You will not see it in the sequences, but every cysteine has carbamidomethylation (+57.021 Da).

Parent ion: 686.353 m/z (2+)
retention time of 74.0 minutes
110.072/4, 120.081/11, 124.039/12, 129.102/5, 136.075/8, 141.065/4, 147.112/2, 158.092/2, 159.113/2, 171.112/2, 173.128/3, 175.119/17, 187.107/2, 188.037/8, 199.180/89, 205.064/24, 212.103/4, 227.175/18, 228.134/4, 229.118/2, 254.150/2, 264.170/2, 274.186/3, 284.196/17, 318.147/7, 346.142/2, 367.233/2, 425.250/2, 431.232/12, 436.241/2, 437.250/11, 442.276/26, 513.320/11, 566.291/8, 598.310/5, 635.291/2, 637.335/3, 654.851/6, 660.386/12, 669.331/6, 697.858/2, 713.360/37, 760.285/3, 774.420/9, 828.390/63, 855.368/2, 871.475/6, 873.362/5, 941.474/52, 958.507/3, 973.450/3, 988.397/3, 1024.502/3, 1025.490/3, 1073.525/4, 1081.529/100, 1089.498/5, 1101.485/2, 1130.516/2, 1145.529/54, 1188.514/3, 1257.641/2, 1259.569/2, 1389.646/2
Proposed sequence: LIGM[+15.9949]IDFEYVR
Chance of being right: 0.99
Calculated mass: 1370.6904 Da
Cleavages seen: 9 of 10
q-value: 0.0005
Measured neutral mass: 1370.691 Da
Order not fixed by the main ion series: none
Interpreted peaks: y1 175.119, y2 274.186, y3 437.250, y4 566.291, y5 713.360, y6 828.390, y7 941.474, y9 1145.529, b2 227.175, b3 284.196, b4 431.232, y1-NH3 158.092, y8-CH4SO 1024.502, y9-CH4SO 1081.529, b4-CH4SO 367.233, a2 199.180, int IG 171.112, int GM[+15.9949] 205.064, int ID 229.118, int IGM[+15.9949] 318.147, immonium F 120.081, immonium Y 136.075

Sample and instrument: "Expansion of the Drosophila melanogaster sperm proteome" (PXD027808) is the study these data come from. organism=Drosophila melanogaster. Sample details: strain: w1118; material: sperm from seminal vesicles; time: 7 days old; medium: cornmeal medium. Digestion: trypsin. Tandem mass spectra were obtained on Q Exactive.